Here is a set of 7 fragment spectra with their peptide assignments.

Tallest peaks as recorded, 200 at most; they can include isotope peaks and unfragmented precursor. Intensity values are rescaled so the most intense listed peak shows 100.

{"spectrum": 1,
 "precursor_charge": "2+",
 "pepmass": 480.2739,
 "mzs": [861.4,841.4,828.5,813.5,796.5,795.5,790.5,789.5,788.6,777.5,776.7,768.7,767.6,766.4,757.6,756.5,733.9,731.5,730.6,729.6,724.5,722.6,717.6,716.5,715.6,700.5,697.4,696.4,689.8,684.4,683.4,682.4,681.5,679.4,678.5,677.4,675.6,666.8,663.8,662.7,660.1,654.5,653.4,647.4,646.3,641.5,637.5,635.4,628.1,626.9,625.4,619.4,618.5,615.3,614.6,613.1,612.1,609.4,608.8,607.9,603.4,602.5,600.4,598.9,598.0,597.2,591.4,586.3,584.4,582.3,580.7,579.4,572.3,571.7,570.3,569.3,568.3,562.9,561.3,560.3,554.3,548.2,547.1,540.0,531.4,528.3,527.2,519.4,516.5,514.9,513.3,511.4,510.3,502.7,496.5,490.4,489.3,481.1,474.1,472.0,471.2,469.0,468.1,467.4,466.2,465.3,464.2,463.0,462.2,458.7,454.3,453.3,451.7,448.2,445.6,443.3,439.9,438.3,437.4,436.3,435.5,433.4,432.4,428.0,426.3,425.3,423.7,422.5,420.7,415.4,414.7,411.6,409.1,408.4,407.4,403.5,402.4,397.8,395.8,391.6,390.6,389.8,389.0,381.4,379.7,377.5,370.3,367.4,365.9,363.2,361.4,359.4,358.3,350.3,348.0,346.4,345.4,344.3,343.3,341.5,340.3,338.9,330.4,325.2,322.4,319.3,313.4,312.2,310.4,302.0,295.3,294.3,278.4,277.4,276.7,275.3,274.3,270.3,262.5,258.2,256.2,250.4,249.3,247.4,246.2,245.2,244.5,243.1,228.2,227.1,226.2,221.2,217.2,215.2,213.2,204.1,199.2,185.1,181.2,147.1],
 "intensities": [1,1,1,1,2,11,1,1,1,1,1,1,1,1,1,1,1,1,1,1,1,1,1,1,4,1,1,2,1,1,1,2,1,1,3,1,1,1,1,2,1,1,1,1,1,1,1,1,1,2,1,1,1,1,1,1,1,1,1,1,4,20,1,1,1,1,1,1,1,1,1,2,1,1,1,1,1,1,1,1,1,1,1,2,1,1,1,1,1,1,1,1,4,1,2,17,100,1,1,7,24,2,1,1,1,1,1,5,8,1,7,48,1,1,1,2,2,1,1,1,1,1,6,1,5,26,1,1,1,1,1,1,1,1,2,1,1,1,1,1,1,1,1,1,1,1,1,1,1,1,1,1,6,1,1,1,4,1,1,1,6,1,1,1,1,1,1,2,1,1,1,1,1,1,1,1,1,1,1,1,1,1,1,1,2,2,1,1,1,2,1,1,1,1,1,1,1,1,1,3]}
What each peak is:
147.1 y1 +K
246.2 y2 +V
345.4 y3 +V
432.4 y4 +S
489.3 y5 +G
602.5 y6 +I
715.6 y7 +L
340.3 b3-H2O
453.3 b4-H2O
510.3 b5-H2O
696.4 b7-H2O
795.5 b8-H2O
433.4 y4 13C
454.3 b4-H2O 13C
490.4 y5 13C
511.4 b5-H2O 13C
603.4 y6 13C
697.4 b7-H2O 13C
716.5 y7 13C
796.5 b8-H2O 13C
Interpretation: EDLIGSVVK - confident
Elemental formula: C42H74N10O15; Matched intensity: 56%; Bonds covered: 7 of 8; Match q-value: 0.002; Precursor neutral mass: 958.533 Da

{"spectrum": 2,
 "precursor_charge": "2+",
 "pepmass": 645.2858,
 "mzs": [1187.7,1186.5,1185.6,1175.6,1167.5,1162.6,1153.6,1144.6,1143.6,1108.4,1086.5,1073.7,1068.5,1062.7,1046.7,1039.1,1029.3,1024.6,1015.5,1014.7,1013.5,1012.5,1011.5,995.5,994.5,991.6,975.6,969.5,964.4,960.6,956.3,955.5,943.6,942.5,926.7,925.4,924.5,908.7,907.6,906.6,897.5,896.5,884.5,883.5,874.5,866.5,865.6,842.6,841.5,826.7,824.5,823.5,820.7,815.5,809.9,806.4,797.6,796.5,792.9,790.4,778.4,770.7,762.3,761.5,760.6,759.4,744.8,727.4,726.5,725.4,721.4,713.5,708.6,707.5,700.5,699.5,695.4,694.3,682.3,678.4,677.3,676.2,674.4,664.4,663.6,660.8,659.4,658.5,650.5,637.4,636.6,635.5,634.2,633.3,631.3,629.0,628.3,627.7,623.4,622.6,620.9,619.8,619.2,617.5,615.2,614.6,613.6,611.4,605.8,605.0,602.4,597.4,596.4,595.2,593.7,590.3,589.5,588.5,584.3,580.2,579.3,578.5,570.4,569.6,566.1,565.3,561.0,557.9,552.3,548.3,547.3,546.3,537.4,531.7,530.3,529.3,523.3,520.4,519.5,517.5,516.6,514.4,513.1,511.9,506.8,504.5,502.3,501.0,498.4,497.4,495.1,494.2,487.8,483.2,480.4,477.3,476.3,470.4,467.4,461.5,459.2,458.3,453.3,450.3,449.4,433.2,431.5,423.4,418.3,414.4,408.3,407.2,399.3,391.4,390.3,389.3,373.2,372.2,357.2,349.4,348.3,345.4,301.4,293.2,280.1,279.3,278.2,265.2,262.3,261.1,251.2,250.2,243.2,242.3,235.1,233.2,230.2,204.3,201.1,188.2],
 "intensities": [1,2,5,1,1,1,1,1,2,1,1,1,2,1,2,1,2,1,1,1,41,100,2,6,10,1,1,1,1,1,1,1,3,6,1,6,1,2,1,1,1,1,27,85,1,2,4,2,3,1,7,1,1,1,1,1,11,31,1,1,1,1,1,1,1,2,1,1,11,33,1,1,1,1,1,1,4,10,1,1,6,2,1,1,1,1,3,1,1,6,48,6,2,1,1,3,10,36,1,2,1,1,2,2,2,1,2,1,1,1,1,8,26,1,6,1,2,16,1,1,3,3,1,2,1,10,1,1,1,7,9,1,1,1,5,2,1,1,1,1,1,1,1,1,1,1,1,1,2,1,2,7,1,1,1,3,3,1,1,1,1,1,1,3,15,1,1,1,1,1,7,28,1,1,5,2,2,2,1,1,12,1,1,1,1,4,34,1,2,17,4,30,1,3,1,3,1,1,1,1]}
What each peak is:
348.3 y4
449.4 y5 +T
596.4 y6 +F
725.4 y7 +E
796.5 y8 +A
883.5 y9 +S
1012.5 y10 +E
588.5 y11 2+ +Y
278.2 b2 +NY
407.2 b3 +E
494.2 b4 +S
565.3 b5 +A
694.3 b6 +E
841.5 b7 +F
942.5 b8 +T
1143.6 b11 +SGG
994.5 y10-H2O
390.3 b3-NH3
476.3 b4-H2O
477.3 b4-NH3
547.3 b5-H2O
677.3 b6-NH3
925.4 b8-NH3
1011.5 b9-H2O
250.2 a2
261.1 b2-NH3 or y3
636.6 parent-H2O 2+
391.4 b3-NH3 13C
408.3 b3 13C
450.3 y5 13C
495.1 b4 13C
566.1 b5 13C
597.4 y6 13C
678.4 b6-NH3 13C
695.4 b6 13C
726.5 y7 13C
797.6 y8 13C
842.6 b7 13C
884.5 y9 13C
943.6 b8 13C
1013.5 y10 13C
1144.6 b11 13C
Interpretation: NYESAEFTSGGK - confident
Elemental formula: C55H80N14O22; Matched intensity: 73%; Bonds covered: 9 of 11; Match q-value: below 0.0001; Precursor neutral mass: 1288.557 Da

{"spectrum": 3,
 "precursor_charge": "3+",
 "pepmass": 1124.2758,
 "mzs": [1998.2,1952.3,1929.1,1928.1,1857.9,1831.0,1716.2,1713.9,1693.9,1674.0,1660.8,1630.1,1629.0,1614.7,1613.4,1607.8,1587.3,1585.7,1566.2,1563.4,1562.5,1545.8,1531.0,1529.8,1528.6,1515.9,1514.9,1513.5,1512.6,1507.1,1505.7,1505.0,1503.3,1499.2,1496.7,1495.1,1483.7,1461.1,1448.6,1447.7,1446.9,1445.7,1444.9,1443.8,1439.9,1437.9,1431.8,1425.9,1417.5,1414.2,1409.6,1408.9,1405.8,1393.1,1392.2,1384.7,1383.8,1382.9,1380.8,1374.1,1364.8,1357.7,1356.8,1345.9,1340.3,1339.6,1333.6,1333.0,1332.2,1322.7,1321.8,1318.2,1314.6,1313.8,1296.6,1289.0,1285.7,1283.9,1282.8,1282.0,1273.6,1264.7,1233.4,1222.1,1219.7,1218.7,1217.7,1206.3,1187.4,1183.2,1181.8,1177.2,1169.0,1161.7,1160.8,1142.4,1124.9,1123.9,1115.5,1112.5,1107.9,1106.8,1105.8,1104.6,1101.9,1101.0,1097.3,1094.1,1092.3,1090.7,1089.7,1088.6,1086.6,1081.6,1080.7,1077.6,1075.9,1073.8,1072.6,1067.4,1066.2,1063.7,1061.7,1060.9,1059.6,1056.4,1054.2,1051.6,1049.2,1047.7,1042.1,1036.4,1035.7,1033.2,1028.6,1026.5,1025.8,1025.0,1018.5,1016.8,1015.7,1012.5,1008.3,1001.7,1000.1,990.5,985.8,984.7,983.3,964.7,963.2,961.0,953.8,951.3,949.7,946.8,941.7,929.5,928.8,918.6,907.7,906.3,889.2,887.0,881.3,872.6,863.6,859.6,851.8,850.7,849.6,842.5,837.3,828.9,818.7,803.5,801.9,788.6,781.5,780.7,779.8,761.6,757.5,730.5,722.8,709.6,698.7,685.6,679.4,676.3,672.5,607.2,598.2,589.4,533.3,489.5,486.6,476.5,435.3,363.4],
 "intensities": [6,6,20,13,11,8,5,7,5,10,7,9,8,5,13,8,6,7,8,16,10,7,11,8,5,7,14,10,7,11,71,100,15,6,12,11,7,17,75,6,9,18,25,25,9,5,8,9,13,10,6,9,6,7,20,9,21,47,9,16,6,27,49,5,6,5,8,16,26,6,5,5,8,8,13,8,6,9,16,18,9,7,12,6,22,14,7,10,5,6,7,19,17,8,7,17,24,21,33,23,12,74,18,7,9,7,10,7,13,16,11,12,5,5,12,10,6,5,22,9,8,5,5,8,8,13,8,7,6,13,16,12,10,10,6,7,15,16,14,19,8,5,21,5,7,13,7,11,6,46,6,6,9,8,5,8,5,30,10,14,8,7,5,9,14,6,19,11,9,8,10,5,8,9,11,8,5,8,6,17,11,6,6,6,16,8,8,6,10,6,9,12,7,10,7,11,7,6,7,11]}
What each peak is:
363.4 y3 +DTK
589.4 y5 +II
803.5 y7 +TI
1018.5 y9 +TN
1160.8 y11 +AA
1356.8 y13 +PV
1443.8 y14 +S
1514.9 y15 +A
1042.1 y21 2+
1077.6 y22 2+ +A
1104.6 b11
1217.7 b12 +I
1928.1 b20
964.7 b20 2+
1008.3 b21 2+ +S
1177.2 b25 2+
1448.6 b30 2+
1505.0 b31 2+ +I
1562.5 b32 2+ +D
1425.9 y14-H2O
1086.6 b11-H2O
1047.7 b22-H2O 2+
1097.3 b23-H2O 2+
1382.9 b29-H2O 2+
1357.7 y13 13C
1444.9 y14 13C
1515.9 y15 13C
Interpretation: LVLM[+15.9949]GSGTITDIAGNVANLASPVAATNTIIIDTK - fairly confident
Elemental formula: C146H252N38O50S; Matched intensity: 25%; Bonds covered: 13 of 33; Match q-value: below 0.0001; Precursor neutral mass: 3369.806 Da

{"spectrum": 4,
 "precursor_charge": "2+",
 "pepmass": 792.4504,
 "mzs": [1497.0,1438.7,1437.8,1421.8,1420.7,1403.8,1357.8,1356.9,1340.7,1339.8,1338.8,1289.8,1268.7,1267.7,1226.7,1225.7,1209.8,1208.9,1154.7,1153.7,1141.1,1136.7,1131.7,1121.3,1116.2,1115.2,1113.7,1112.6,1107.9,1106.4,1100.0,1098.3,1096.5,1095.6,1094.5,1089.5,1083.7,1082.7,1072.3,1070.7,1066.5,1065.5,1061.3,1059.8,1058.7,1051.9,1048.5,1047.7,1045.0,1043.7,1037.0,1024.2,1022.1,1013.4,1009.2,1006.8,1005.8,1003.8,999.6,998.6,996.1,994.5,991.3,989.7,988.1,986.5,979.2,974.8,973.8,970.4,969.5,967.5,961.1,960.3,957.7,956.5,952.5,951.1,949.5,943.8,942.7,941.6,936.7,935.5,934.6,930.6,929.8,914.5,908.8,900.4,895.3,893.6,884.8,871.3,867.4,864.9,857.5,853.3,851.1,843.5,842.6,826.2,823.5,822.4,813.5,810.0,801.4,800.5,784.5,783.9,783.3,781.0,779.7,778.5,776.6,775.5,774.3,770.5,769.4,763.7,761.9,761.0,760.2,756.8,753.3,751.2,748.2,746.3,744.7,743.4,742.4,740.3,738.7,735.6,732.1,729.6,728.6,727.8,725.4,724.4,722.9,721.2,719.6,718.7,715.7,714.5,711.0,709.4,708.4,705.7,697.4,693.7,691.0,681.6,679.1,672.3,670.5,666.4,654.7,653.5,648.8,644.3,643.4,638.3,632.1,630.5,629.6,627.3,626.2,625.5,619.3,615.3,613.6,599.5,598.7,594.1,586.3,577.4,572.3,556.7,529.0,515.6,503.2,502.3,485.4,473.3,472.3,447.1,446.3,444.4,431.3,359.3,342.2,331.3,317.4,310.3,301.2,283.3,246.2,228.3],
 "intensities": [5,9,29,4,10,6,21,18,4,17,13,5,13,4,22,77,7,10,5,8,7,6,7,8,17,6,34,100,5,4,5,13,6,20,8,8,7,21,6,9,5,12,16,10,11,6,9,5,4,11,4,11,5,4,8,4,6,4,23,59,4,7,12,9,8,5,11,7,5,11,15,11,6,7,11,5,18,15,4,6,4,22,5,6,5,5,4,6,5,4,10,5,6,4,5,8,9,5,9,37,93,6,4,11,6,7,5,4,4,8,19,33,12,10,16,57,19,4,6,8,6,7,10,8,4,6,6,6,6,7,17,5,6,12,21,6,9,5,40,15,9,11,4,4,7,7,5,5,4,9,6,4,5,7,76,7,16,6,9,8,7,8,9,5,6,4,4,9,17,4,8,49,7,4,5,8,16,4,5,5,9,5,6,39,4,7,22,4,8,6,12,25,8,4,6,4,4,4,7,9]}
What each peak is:
246.2 y2 +VK
317.4 y3 +A
431.3 y4 +N
502.3 y5 +A
615.3 y6 +L
842.6 y8 +NI
941.6 y9 +V
998.6 y10 +G
1112.6 y11 +N
1225.7 y12 +L
1356.9 y13 +M
679.1 y13 2+
735.6 y14 2+ +L
359.3 b3 +NLM
472.3 b4 +L
586.3 b5 +N
643.4 b6 +G
742.4 b7 +V
969.5 b9 +NI
1082.7 b10 +L
1153.7 b11 +A
1267.7 b12 +N
1338.8 b13 +A
1437.8 b14 +V
1095.6 y11-NH3
1339.8 y13-NH3
342.2 b3-NH3
626.2 b6-NH3
724.4 b7-H2O
725.4 b7-NH3
952.5 b9-NH3
1065.5 b10-NH3
1420.7 b14-NH3
331.3 a3
783.3 parent-H2O 2+
473.3 b4 13C
503.2 y5 13C
627.3 b6-NH3 13C
743.4 b7 13C
843.5 y8 13C
942.7 y9 13C
970.4 b9 13C
999.6 y10 13C
1066.5 b10-NH3 13C
1083.7 b10 13C
1096.5 y11-NH3 13C
1113.7 y11 13C
1154.7 b11 13C
1226.7 y12 13C
1340.7 y13-NH3 13C
1421.8 b14-NH3 13C
1438.7 b14 13C
Interpretation: NLMLNGVNILANAVK - confident
Elemental formula: C69H122N20O20S; Matched intensity: 50%; Bonds covered: 13 of 14; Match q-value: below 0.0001; Precursor neutral mass: 1582.886 Da

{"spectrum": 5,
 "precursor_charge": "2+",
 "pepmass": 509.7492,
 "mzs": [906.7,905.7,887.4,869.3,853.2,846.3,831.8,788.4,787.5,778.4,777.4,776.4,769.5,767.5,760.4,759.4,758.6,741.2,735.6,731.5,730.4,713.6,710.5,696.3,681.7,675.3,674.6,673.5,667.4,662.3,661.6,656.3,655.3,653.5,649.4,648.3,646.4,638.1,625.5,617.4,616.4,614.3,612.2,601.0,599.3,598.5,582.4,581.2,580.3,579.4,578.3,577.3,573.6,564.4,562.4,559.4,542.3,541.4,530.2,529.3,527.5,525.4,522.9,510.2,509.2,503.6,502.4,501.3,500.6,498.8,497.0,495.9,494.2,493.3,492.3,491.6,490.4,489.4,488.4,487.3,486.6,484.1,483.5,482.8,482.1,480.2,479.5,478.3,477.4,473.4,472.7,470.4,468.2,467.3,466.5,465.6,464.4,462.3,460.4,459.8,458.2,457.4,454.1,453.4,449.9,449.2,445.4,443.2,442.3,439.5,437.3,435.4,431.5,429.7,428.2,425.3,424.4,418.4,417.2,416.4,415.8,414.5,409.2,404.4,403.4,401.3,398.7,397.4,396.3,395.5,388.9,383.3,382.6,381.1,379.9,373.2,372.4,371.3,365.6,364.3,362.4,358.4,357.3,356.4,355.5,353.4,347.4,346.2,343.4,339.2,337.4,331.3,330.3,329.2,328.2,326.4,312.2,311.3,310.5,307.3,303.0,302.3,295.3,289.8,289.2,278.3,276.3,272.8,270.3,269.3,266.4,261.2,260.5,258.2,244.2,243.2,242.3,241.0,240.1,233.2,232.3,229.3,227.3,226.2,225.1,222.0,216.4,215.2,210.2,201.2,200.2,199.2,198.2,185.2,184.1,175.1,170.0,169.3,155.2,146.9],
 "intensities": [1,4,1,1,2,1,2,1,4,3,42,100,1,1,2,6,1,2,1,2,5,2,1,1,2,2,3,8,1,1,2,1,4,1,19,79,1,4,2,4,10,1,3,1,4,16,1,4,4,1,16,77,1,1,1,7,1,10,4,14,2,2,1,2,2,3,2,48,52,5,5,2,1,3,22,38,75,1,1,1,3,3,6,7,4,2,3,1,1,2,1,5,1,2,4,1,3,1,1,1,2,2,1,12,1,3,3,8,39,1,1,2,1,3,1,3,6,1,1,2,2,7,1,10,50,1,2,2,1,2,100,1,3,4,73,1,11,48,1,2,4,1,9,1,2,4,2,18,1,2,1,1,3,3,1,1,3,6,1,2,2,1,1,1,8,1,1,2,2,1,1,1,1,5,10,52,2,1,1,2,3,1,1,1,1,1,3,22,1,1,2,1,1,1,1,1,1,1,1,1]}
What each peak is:
232.3 y2 +GR
289.2 y3 +G
346.2 y4 +G
403.4 y5 +G
490.4 y6 +S
577.3 y7 +S
648.3 y8 +A
776.4 y9 +Q
388.9 y9 2+
453.4 y10 2+ +E
243.2 b2 +IE
371.3 b3 +Q
442.3 b4 +A
529.3 b5 +S
616.4 b6 +S
673.5 b7 +G
730.4 b8 +G
787.5 b9 +G
329.2 y4-NH3
559.4 y7-H2O
598.5 b6-H2O
655.3 b7-H2O
215.2 a2
500.6 parent-H2O 2+
372.4 b3 13C
404.4 y5 13C
443.2 b4 13C
530.2 b5 13C
578.3 y7 13C
617.4 b6 13C
649.4 y8 13C
656.3 b7-H2O 13C
674.6 b7 13C
731.5 b8 13C
777.4 y9 13C
788.4 b9 13C
Interpretation: IEQASSGGGGR - confident
Elemental formula: C39H67N15O17; Matched intensity: 65%; Bonds covered: 9 of 10; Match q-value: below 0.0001; Precursor neutral mass: 1017.484 Da

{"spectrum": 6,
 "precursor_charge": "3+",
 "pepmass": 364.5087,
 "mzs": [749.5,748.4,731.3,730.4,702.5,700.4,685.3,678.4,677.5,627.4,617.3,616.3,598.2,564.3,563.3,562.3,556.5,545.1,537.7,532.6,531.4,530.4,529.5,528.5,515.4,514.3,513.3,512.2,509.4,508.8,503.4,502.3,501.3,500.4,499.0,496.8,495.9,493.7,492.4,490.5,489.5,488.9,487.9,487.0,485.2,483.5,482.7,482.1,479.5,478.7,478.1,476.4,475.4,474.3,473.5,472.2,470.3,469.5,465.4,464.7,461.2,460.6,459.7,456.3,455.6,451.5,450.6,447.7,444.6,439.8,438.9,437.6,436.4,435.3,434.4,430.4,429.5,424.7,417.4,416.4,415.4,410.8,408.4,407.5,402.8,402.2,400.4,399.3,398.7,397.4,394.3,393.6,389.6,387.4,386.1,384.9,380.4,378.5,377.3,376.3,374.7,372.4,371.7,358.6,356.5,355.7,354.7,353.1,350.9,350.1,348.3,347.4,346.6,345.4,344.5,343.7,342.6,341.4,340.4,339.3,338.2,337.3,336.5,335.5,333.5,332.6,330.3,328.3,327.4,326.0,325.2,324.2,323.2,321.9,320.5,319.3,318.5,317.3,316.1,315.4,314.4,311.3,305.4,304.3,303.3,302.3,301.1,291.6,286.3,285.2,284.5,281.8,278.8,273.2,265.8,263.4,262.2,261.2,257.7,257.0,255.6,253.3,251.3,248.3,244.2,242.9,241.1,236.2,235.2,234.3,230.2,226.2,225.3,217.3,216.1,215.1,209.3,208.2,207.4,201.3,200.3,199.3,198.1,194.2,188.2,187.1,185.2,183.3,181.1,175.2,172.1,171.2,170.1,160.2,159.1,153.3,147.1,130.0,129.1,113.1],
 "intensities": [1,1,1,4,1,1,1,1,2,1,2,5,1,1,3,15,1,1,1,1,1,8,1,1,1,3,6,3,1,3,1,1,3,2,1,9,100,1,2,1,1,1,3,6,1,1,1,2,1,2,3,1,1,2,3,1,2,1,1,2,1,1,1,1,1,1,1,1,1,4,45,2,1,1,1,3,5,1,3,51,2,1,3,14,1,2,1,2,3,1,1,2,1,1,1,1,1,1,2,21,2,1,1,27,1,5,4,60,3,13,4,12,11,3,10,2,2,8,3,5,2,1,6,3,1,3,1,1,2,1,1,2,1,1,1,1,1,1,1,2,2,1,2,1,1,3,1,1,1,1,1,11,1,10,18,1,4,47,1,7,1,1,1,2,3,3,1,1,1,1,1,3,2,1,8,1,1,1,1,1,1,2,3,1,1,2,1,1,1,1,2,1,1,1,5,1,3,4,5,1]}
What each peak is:
147.1 y1 +K
261.2 y2 +N
376.3 y3 +D
562.3 y4 +W
281.8 y4 2+
339.3 y5 2+ +D
438.9 y7 2+ +KA
495.9 y8 2+ +N
216.1 b2 +TN
530.4 b5 +KAD
265.8 b5 2+
416.4 b7 2+ +WD
244.2 y2-NH3
407.5 b7-H2O 2+
159.1 immonium W
377.3 y3 13C
531.4 b5 13C
563.3 y4 13C
Interpretation: TNKADWDNK - confident
Elemental formula: C46H70N14O17; Matched intensity: 46%; Bonds covered: 7 of 8; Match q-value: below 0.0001; Precursor neutral mass: 1090.504 Da

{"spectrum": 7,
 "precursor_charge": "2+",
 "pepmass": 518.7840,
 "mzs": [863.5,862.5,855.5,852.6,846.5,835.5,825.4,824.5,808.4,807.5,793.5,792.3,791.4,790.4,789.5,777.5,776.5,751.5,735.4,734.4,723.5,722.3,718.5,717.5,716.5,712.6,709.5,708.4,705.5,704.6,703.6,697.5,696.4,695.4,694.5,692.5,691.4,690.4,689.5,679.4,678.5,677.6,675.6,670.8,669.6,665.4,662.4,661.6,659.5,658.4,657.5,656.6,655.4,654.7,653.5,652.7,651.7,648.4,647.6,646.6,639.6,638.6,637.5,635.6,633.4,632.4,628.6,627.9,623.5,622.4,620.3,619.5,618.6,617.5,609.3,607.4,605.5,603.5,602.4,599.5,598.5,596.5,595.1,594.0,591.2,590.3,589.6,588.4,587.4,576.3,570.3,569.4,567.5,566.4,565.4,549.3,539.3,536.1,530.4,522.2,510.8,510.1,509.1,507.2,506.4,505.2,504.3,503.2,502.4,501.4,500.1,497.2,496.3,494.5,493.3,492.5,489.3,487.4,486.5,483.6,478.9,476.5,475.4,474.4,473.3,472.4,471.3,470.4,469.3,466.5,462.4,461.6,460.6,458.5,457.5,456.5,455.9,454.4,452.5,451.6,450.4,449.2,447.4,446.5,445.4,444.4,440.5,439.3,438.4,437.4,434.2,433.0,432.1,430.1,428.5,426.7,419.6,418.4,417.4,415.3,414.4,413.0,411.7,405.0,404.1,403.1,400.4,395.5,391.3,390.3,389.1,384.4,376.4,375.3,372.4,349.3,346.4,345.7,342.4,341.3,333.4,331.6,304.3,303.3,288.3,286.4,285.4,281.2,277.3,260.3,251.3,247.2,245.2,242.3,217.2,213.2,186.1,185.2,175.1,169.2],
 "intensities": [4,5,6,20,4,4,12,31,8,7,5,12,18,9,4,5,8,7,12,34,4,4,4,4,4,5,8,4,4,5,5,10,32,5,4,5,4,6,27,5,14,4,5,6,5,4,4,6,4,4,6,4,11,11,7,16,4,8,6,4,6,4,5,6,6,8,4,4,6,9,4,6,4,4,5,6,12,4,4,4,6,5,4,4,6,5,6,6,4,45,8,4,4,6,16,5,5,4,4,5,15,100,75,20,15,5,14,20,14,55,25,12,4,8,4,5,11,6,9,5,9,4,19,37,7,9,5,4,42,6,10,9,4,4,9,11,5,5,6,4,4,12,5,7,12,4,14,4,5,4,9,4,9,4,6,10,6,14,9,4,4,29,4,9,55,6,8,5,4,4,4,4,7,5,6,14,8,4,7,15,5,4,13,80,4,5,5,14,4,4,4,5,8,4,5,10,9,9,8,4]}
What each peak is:
175.1 y1 +R
303.3 y2 +K
418.4 y3 +D
565.4 y4 +F
696.4 y5 +M
824.5 y6 +Q
413.0 y6 2+
469.3 y7 2+ +L
213.2 b2 +VL
341.3 b3 +Q
472.4 b4 +M
619.5 b5 +F
734.4 b6 +D
862.5 b7 +K
716.5 b6-H2O
185.2 a2
510.1 parent-H2O 2+
566.4 y4 13C
697.5 y5 13C
735.4 b6 13C
825.4 y6 13C
Interpretation: VLQMFDKR - confident
Elemental formula: C46H77N13O12S; Matched intensity: 25%; Bonds covered: 7 of 7; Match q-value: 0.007; Precursor neutral mass: 1035.553 Da

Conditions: Species listed for the study: Bathymodiolus thermophilus and Bathymodiolus azoricus. Experimental condition: material: gill tissue. Enzyme used for proteolysis: trypsin. Fragment tolerance: 0.5 m/z.